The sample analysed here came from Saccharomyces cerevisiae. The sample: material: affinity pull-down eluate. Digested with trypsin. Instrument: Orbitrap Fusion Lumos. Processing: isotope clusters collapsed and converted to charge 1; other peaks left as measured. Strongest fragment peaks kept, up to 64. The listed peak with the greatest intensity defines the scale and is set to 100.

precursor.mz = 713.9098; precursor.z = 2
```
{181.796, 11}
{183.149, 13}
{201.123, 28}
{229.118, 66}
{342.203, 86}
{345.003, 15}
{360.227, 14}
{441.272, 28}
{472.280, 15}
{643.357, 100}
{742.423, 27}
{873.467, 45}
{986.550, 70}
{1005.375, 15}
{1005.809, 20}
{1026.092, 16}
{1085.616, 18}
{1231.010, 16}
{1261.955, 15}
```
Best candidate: DLLVLMVPWVNK
Conf.: 0.99
Modifications: none
Elemental formula: C68H111N15O16S
Theoretical neutral mass: 1425.8054 Da
Precursor mass error: -0.2 ppm
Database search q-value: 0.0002
Order not fixed by the main ion series: D1-L2, P8-W9, V10-K12
Annotation: {"360.227": "y3 +VNK", "643.357": "y5 +PW", "742.423": "y6 +V", "873.467": "y7 +M", "986.550": "y8 +L", "1085.616": "y9 +V", "229.118": "b2 +DL", "342.203": "b3 +L", "441.272": "b4 +V", "201.123": "a2"}